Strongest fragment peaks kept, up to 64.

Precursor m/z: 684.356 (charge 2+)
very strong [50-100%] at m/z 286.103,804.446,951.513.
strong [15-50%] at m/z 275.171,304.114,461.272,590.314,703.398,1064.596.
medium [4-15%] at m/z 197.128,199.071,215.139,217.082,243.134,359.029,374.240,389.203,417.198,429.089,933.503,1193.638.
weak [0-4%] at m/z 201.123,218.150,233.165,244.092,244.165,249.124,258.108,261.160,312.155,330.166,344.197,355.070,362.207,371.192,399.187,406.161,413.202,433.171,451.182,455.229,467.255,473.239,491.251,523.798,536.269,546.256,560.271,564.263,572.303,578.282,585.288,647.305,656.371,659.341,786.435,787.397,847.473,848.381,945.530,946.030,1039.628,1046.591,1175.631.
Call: SSEIFTLESVGAK [near certain, 99%]
PTMs: none; Elemental formula: C60H98N14O22; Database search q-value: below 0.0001; From protein: UDP-glucose-glycoprotein glucosyltransferase-like protein (CTHT_0048990, G0SB58); Residues: 1099-1111; Precursor neutral mass: 1366.697 Da
Annotation:
- 197.128: TL-H2O internal
- 199.071: SE-H2O internal
- 201.123: y2-NH3
- 215.139: TL internal
- 217.082: SE internal
- 218.150: y2
- 233.165: IF-CO internal
- 243.134: EI internal
- 249.124: FT internal
- 261.160: IF internal
- 275.171: y3
- 286.103: b3-H2O
- 304.114: b3
- 312.155: SEI-H2O internal
- 330.166: SEI internal
- 344.197: IFT-H2O internal
- 362.207: IFT internal
- 374.240: y4
- 389.203: a4
- 399.187: b4-H2O
- 417.198: b4
- 461.272: y5
- 467.255: y9-H2O++
- 491.251: EIFT internal
- 523.798: y10-H2O++
- 536.269: a5
- 546.256: b5-H2O
- 564.263: b5
- 572.303: y6-H2O
- 590.314: y6
- 647.305: b6-H2O
- 703.398: y7
- 786.435: y8-H2O
- 804.446: y8
- 933.503: y9-H2O
- 951.513: y9
- 1046.591: y10-H2O
- 1064.596: y10
- 1175.631: y11-H2O
- 1193.638: y11

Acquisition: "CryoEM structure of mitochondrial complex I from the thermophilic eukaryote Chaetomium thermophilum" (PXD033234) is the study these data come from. The sample was sourced from Thermochaetoides thermophila. Conditions of this sample: material: purified mitochondrial complex I. The digesting enzyme was trypsin. Mass spectrometer: Orbitrap Fusion Lumos. Fragmentation method: HCD.